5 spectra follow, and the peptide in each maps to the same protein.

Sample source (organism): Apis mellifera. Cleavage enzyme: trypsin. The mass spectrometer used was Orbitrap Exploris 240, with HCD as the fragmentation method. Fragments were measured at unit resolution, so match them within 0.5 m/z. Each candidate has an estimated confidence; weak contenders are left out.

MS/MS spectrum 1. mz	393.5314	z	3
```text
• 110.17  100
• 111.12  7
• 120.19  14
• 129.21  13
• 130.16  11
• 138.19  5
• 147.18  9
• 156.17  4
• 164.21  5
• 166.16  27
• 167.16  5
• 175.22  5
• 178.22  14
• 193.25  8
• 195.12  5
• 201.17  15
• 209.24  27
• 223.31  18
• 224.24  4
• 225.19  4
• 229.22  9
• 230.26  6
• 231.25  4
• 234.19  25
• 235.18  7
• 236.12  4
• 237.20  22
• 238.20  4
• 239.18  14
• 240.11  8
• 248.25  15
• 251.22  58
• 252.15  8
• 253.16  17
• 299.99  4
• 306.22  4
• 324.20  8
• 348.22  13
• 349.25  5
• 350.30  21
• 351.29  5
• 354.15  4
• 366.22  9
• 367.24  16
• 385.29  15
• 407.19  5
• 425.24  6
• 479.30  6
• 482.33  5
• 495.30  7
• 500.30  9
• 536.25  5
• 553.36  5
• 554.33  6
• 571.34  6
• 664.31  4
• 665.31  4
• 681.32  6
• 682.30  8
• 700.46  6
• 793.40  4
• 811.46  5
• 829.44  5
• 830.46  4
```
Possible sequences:
#1 LHVEEADHTK [0.99]
Ions assigned: imm H 110.17 | y1-H2O 129.21 | y1 147.18 | a2 223.31 | y6+++ or b2-NH3 234.19 | y2 248.25 | b2 251.22 | b3 350.30 | b3 M+1 351.29 | y3-H2O 367.24 | y3 385.29 | b4 479.30 | y4-H2O 482.33 | y4 500.30 | y5-H2O 553.36 | y5-NH3 554.33 | y5 571.34 | y6 700.46 | y7-H2O 811.46 | y7 829.44

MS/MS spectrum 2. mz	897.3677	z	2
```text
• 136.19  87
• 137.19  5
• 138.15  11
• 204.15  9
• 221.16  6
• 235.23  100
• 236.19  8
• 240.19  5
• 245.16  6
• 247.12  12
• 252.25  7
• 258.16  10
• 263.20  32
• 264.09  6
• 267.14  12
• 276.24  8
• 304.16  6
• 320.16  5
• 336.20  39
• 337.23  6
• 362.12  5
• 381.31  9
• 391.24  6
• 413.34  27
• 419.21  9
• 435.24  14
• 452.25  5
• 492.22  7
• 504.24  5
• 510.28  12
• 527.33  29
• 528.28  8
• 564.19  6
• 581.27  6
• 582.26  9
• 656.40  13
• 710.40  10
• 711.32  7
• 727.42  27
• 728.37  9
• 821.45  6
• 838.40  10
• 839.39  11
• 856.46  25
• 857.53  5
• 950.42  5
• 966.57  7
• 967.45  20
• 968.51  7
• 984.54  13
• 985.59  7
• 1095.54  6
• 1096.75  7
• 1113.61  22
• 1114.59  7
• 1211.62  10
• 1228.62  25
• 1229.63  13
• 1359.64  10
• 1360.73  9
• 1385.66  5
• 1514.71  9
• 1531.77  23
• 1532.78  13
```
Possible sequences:
#1 VYGDMDEQEAENHEK [0.99]
Ions assigned: imm Y 136.19 | a2 235.23 | b2-H2O 245.16 | y2-H2O 258.16 | b2 263.20 | y2 276.24 | b3 320.16 | y3 413.34 | b4 435.24 | y4-NH3 510.28 | y4 527.33 | y4 M+1 528.28 | y5 656.40 | y6-NH3 710.40 | y6 727.42 | y6 M+1 728.37 | y7-H2O 838.40 | y7 856.46 | y7 M+1 857.53 | y8-H2O 966.57 | y8-NH3 967.45 | y8-NH3 M+1 968.51 | y8 984.54 | y8 M+1 985.59 | y9-H2O 1095.54 | y9 1113.61 | y9 M+1 1114.59 | y10-NH3 1211.62 | y10 1228.62 | y10 M+1 1229.63 | y11 1359.64 | y11 M+1 1360.73 | y13-NH3 1514.71 | y13 1531.77 | y13 M+1 1532.78

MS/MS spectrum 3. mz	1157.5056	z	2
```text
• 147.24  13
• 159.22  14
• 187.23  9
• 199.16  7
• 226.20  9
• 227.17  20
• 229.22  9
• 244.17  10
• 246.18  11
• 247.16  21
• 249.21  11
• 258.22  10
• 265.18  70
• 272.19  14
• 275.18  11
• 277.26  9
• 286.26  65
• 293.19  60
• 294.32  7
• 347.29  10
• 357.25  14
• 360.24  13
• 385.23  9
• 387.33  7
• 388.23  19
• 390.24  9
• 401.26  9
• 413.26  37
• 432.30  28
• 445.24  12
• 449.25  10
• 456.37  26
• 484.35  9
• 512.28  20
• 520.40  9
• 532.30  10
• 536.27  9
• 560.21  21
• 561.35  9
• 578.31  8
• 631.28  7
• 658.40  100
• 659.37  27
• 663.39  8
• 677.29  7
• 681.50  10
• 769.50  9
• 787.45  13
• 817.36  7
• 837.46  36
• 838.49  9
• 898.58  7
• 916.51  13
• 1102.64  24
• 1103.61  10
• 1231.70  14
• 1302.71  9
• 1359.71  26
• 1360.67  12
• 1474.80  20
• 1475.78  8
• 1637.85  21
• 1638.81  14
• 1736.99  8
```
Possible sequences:
#1 EYIGDVYDGAEGEEEPEWVK [0.99]
Ions assigned: y1 147.24 | imm W 159.22 | y2-NH3 229.22 | y2 246.18 | a2 265.18 | b2-H2O 275.18 | b2 293.19 | b3-H2O 388.23 | y3 432.30 | b4-H2O 445.24 | b5-H2O 560.21 | b5 578.31 | y5 658.40 | b6 677.29 | y6-H2O 769.50 | y6 787.45 | y7-H2O 898.58 | y7 916.51 | y9 1102.64 | y9 M+1 1103.61 | y10 1231.70 | y11 1302.71 | y12 1359.71 | y12 M+1 1360.67 | y13 1474.80 | y13 M+1 1475.78 | y14 1637.85 | y15 1736.99

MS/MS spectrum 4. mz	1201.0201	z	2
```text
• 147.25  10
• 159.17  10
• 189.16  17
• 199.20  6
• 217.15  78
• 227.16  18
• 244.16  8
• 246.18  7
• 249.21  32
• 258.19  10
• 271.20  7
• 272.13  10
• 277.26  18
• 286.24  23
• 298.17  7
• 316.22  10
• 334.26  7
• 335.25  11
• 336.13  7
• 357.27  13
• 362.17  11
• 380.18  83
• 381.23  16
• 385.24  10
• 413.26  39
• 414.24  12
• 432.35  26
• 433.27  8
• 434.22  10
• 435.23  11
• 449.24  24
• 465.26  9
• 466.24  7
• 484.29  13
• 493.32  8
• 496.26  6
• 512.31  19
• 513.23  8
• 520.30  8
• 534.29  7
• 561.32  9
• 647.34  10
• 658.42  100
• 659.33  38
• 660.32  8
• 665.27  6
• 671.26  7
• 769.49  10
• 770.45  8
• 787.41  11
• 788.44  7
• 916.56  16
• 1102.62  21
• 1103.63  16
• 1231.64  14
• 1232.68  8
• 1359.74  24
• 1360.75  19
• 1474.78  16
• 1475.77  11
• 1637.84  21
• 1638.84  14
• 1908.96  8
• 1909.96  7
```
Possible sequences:
#1 SEYIGDVYDGAEGEEEPEWVK [0.99]
Ions assigned: y1 147.25 | imm W 159.17 | a2 189.16 | b2-H2O 199.20 | b2 217.15 | y2 246.18 | b3-H2O 362.17 | b3 380.18 | b3 M+1 381.23 | y3 432.35 | y3 M+1 433.27 | a4 465.26 | b4 493.32 | y4 561.32 | b6-H2O 647.34 | y5 658.42 | y5 M+1 659.33 | b6 665.27 | y12-H2O++ 671.26 | y6-H2O 769.49 | y6 787.41 | y6 M+1 788.44 | y7 916.56 | y9 1102.62 | y9 M+1 1103.63 | y10 1231.64 | y10 M+1 1232.68 | y12 1359.74 | y12 M+1 1360.75 | y13 1474.78 | y13 M+1 1475.77 | y14 1637.84 | y14 M+1 1638.84 | y17 1908.96 | y17 M+1 1909.96

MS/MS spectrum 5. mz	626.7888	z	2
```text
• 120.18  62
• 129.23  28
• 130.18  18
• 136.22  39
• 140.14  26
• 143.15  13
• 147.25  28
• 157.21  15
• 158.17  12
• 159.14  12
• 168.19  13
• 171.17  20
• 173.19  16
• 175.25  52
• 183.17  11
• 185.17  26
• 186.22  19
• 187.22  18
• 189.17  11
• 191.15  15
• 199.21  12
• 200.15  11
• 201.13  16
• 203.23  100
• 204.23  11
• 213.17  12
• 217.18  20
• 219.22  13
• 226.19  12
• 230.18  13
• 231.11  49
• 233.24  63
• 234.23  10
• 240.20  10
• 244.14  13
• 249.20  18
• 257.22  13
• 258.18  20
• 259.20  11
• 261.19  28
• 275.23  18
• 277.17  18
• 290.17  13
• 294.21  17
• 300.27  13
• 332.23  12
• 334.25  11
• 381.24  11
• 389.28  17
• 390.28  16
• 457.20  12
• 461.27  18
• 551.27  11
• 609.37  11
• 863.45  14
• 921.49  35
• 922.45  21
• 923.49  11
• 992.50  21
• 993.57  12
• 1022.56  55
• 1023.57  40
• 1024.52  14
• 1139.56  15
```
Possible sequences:
#1 IFEADTDADQK [0.99]
Ions assigned: imm F 120.18 | y1-H2O 129.23 | y1 147.25 | a2 233.24 | y2-H2O 257.22 | y2-NH3 258.18 | b2 261.19 | y2 275.23 | y3 or b3 390.28 | y4 or b4 461.27 | y8 or b8 863.45 | y9 992.50 | y9 M+1 993.57 | y10 1139.56

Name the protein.
Reticulocalbin-3 (411647, A0A7M7R8D8).

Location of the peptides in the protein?
VYGDMDEQEAENHEK (136-150), LHVEEADHTK (189-198), SEYIGDVYDGAEGEEEPEWVK (220-240), EYIGDVYDGAEGEEEPEWVK (221-240), IFEADTDADQK (283-293).

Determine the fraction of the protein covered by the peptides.
Of 324 residues, they cover 57 (18%).